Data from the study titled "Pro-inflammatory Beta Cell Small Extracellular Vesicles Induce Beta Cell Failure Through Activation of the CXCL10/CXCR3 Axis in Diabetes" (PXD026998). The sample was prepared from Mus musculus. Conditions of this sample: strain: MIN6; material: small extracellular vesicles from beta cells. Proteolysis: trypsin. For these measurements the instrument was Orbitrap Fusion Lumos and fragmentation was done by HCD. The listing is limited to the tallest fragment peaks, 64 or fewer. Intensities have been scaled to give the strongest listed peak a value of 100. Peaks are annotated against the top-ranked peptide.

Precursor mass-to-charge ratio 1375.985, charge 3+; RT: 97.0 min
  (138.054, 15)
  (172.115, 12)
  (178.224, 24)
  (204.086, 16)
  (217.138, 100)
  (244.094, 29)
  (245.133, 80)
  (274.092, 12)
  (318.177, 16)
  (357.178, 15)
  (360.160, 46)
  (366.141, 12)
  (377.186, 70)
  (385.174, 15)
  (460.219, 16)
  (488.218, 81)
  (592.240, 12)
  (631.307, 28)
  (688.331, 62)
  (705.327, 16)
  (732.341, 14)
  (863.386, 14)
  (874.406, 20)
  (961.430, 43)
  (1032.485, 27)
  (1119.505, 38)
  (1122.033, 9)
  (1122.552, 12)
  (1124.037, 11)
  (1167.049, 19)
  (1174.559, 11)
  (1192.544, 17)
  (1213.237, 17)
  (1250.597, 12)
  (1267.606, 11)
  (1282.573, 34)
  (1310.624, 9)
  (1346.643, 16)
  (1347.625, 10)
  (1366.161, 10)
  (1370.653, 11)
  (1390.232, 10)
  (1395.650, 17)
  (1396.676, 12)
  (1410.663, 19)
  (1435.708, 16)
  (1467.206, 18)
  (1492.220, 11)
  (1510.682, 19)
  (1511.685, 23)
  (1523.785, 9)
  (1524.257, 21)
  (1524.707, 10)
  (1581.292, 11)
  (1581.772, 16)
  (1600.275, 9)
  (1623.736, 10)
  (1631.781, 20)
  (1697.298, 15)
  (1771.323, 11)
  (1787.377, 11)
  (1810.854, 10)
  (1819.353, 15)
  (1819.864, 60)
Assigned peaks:
217.138  a(2)
244.094  internal DQ
245.133  b(2)
318.177  y(3)
357.178  internal LDQ
360.160  b(3)
488.218  b(4)
592.240  internal PFMTD
631.307  y(6)
688.331  y(7)
705.327  internal PFMTDI
732.341  b(6)
863.386  b(7)
874.406  y(8)
961.430  y(9)
1032.485  y(10)
1119.505  y(11)
1122.033  b(20)-H2O++
1167.049  y(21)++
1192.544  b(10)
1282.573  y(12)
1310.624  y(24)++
1395.650  y(13)
1410.663  y(26)++
1467.206  y(27)++
1510.682  y(14)
1511.685  y(14) isotope
1631.781  y(30)++
1697.298  y(31)++
1787.377  y(33)-CH4SO++
1810.854  y(33)-NH3++
1819.353  y(33)++
1819.864  y(33)++ isotope
Peptide call: MLDQPFMTDIIEASSISHM[Oxidation]PQLIDIYSASWGPTDNGK picked at isotope +1 (confidence 0.98)
Mods: oxidation on M19
Formula: C181H278N44O60S3
Calculated mass: 4123.9217 Da
Matched intensity: 68%
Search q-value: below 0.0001
Protein match: Neuroendocrine convertase 2 (Pcsk2, P21661)
Species: Mus musculus
Order taken from the database: M1-L2, P5-F6, T8-I10, E12-A13, S14-I16, S17-I23, P32-D34, N35-K37